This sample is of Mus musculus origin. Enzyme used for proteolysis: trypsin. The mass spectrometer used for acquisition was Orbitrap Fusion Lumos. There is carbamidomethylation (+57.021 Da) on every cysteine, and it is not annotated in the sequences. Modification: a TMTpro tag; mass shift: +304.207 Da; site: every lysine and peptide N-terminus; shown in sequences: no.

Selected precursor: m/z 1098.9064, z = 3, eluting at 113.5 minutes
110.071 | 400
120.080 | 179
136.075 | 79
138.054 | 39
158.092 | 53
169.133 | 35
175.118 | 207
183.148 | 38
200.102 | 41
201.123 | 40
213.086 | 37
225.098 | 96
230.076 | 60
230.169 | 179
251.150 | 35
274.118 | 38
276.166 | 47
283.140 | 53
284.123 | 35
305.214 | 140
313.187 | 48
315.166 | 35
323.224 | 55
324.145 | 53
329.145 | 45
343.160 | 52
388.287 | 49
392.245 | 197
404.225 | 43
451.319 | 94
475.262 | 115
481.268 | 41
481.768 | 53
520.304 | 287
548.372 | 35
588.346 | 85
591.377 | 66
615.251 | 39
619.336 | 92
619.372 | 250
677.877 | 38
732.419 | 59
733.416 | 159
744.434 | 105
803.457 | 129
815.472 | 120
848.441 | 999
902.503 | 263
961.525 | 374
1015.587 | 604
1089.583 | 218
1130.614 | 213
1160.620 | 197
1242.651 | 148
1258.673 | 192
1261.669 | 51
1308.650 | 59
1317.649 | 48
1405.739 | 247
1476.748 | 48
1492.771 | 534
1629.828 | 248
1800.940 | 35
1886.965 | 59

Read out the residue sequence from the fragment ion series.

For the precursor at m/z 1098.9064 in charge state 3+, the neutral mass is 3293.697 Da.

y series, C-terminal end first, starting from the mass of water plus a proton (19.018):
y1 175.118: +156.100 = R
y2 276.166: +101.048 = T
y3 404.225: +128.059 = Q
y4 475.262: +71.037 = A
y5 588.346: +113.084 = L/I
y(n) 744.434: +156.088 = a gap consistent with R, or G + V
y(n) 815.472: +71.038 = A
y(n) 902.503: +87.031 = S
y(n) 1015.587: +113.084 = L/I
y(n) 1130.614: +115.027 = D
y(n) 1258.673: +128.059 = Q
y(n) 1405.739: +147.066 = F
y(n) 1492.771: +87.032 = S
y(n) 1629.828: +137.057 = H
y(n) 1886.965: +257.137 = a gap consistent with R + T
Intact peptide (MH+) less the final y ion: 1407.74 = a gap (residues unknown)

In the b series, reading runs from the N-terminus and begins at a proton (1.007):
b1 392.245: +391.238 = S with the terminal +304.21
b2 520.304: +128.059 = Q
b3 619.372: +99.068 = V
b4 733.416: +114.044 = N
b5 848.441: +115.025 = D
b6 961.525: +113.084 = L/I
b7 1089.583: +128.058 = Q
b8 1160.620: +71.037 = A
b9 1261.669: +101.049 = T

Given the precursor mass, the b ion at 1261.669 and the y ion at 1886.965 break bonds that are 147.08 apart: F

Sequence with mass gaps: SQVNDLQATF(257.137 Da)HSFQDLSA(156.088 Da)LAQTR. Mass does not tell L from I, so L stands for either.

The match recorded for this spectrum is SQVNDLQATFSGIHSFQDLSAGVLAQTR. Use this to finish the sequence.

257.137: SGI, 257.138 by calculation
156.088: GV, 156.090 by calculation
The peptide's calculated mass is 3293.697 Da.

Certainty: 0.99
Annotation: 175.118 -> y1; 276.166 -> y2; 404.225 -> y3; 475.262 -> y4; 588.346 -> y5; 744.434 -> y7; 815.472 -> y8; 902.503 -> y9; 1015.587 -> y10; 1130.614 -> y11; 1258.673 -> y12; 1405.739 -> y13; 1492.771 -> y14; 1629.828 -> y15; 1886.965 -> y18; 392.245 -> b1; 520.304 -> b2; 619.372 -> b3; 733.416 -> b4; 848.441 -> b5; 961.525 -> b6; 1089.583 -> b7; 1160.620 -> b8; 1261.669 -> b9; 158.092 -> y1-17; 591.377 -> a3; 200.102 -> QA internal; 201.123 -> LS internal; 225.098 -> HS internal; 230.076 -> ND internal; 251.150 -> IH internal; 313.187 -> LQA internal; 315.166 -> SAGV internal; 329.145 -> VND internal; 343.160 -> NDL internal; 110.071 -> imm H; 120.080 -> imm F; 305.214 -> intact tag